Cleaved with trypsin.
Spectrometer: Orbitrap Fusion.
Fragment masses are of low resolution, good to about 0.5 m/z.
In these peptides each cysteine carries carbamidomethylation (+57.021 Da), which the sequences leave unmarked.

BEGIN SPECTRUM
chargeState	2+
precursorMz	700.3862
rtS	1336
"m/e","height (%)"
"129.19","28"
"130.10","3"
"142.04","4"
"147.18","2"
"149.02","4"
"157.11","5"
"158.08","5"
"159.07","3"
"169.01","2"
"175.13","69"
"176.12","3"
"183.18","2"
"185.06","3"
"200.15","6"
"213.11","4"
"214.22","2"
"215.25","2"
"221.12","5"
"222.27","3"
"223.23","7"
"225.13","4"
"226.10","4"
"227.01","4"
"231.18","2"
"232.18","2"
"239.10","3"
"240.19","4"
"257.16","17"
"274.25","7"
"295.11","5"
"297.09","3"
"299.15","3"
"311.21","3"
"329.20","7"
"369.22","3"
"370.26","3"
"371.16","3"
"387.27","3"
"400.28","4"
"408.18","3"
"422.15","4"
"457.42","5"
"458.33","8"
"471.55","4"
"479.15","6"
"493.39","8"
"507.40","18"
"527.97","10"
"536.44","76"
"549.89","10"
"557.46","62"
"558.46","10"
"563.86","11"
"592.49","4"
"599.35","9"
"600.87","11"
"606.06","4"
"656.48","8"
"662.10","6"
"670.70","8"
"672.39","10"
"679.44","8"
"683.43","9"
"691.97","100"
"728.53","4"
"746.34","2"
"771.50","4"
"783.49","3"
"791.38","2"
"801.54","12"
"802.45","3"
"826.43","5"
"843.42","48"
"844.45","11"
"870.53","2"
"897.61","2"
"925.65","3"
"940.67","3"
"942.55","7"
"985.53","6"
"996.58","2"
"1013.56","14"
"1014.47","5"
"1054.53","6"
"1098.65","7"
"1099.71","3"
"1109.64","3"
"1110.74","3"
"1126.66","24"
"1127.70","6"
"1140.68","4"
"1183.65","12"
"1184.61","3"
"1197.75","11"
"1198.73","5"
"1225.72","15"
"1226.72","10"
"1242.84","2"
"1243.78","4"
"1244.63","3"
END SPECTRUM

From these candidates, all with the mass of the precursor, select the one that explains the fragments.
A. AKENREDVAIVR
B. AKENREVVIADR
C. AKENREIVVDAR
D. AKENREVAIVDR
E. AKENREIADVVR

A - AKENREDVAIVR. How many b and y ions does each candidate match? 23 for A, 12 for B, 12 for C, 12 for D and 14 for E.

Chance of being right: 99%
Annotation:
| m/z | ion |
|---|---|
| 175.13 | y1 |
| 274.25 | y2 |
| 387.27 | y3 |
| 458.33 | y4 |
| 557.46 | y5 |
| 672.39 | y6 |
| 801.54 | y7 |
| 536.44 | y9++ |
| 600.87 | y10++ |
| 200.15 | b2 |
| 329.20 | b3 |
| 599.35 | b5 |
| 728.53 | b6 |
| 843.42 | b7 |
| 942.55 | b8 |
| 1013.56 | b9 |
| 507.40 | b9++ |
| 1126.66 | b10 |
| 563.86 | b10++ |
| 1225.72 | b11 |
| 157.11 | y1-H2O |
| 257.16 | y2-NH3 |
| 370.26 | y3-NH3 |
| 783.49 | y7-H2O |
| 1183.65 | y10-NH3 |
| 183.18 | b2-NH3 |
| 311.21 | b3-H2O |
| 826.43 | b7-NH3 |
| 996.58 | b9-NH3 |
| 1109.64 | b10-NH3 |
| 985.53 | a9 |
| 1098.65 | a10 |
| 558.46 | y5 isotope |
| 802.45 | y7 isotope |
| 844.45 | b7 isotope |
| 1014.47 | b9 isotope |
| 1127.70 | b10 isotope |
| 1184.61 | y10-NH3 isotope |
| 1226.72 | b11 isotope |